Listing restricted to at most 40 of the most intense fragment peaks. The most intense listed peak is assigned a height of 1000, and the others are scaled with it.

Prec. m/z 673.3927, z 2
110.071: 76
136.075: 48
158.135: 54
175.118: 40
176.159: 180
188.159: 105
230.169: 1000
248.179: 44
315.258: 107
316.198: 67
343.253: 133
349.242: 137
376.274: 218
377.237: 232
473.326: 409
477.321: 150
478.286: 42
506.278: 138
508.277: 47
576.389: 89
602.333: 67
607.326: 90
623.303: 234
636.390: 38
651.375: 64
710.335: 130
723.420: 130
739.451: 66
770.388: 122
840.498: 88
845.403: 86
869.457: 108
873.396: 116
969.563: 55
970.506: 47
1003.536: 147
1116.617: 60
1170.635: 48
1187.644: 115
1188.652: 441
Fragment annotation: 136.075: immonium Y, 230.169: tag ion, 349.242: a1, 376.274: y1, 377.237: b1, 477.321: y2, 478.286: a2, 506.278: b2, 576.389: y3, 607.326: b3, 739.451: y4, 770.388: b4, 840.498: y5, 869.457: b5, 970.506: b6
Rank 1: (tmt)-FETYVTK(tmt) (99%)
Mods: a TMT 6/10/11-plex tag on the N-terminus and a TMT 6/10/11-plex tag on K7
Molecular formula: C58[13C]8H102N10[15N]2O17
Monoisotopic mass: 1344.7695 Da
Error: +1.0 ppm
Share of listed intensity explained: 46%
Bond coverage: 6 of 6
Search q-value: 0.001
Source protein: Decapping nuclease (NEMVEDRAFT_v1g143699, A7T2Z4)
Location: 167-173
Order taken from the database: none

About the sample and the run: Species: Nematostella vectensis. Experimental condition: material: decellularized mesoglea (extracellular matrix). Proteins were proteolysed with trypsin. Mass spectrometer: Q Exactive.